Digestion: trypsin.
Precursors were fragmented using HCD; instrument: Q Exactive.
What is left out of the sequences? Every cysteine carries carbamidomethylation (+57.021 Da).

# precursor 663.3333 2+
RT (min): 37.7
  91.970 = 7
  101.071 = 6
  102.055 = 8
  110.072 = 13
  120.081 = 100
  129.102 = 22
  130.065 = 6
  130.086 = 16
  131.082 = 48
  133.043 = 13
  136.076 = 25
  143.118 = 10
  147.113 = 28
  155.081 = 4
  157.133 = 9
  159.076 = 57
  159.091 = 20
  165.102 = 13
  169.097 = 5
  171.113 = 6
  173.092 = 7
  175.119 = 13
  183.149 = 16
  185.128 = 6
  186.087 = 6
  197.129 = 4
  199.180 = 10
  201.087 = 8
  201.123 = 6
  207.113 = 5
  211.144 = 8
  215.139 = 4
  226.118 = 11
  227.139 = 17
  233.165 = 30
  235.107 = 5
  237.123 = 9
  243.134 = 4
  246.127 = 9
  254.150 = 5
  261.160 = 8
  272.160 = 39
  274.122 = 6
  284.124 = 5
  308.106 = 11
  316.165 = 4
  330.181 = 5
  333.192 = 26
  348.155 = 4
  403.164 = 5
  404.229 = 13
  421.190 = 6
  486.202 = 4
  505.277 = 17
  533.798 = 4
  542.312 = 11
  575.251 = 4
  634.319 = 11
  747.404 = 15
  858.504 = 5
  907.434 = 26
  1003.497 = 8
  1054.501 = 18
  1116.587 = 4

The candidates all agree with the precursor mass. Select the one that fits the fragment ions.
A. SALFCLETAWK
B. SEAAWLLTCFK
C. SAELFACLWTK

SALFCLETAWK, option A.

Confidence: 99%
Labelled peaks:
y1	147.113
y2	333.192
y3	404.229
y4	505.277
y5	634.319
y6	747.404
y7	907.434
y8	1054.501
b2	159.076
b3	272.160
y1-H2O	129.102
y1-NH3	130.086
y2-NH3	316.165
b3-H2O	254.150
a2	131.082
int(TA-H2O)	155.081
int(AL-CO)	157.133
int(TA)	173.092
int(AL)	185.128
int(LE-CO)	215.139
int(LF-CO)	233.165
int(LE)	243.134
int(CL-CO)	246.127
int(LF)	261.160
int(CL)	274.122
int(FC)	308.106
int(CLE)	403.164
int(LFC)	421.190
imm. E	102.055
imm. F	120.081
imm. C(cam)	133.043
imm. W	159.091